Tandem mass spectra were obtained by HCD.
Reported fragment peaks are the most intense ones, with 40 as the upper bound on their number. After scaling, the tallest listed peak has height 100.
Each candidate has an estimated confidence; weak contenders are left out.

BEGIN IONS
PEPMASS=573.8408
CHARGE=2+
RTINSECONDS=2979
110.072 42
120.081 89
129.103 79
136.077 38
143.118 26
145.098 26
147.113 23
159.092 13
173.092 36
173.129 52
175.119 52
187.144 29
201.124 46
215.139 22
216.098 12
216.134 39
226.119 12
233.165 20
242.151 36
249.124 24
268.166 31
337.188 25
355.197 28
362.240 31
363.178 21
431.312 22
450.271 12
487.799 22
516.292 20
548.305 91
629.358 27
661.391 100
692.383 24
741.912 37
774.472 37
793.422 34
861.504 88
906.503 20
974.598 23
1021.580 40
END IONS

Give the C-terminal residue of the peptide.
The residue is lysine (K).

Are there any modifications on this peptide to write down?
No, none.

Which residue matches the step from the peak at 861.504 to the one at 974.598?
Delta = 113.094; match: leucine or isoleucine (L/I) (residue mass 113.084).

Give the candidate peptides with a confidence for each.
ATLSILGESKK
Confidence: very strong
Alternative assignments: n/a

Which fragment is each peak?
129.10 (y1-H2O), 145.10 (a2), 147.11 (y1), 173.09 (b2), 268.17 (b3-H2O), 355.20 (b4-H2O), 362.24 (y3), 487.80 (y9++), 548.31 (y5), 661.39 (y6), 774.47 (y7), 861.50 (y8), 974.60 (y9)

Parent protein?
Alsin (ALS2, Q96Q42), residues 1532 to 1542.

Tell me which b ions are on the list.
b2.

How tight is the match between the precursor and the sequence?
The theoretical value, m/z 573.8401, yields a relative error of +1.3 ppm.

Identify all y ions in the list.
y1, y3, y5, y6, y7, y8 and y9.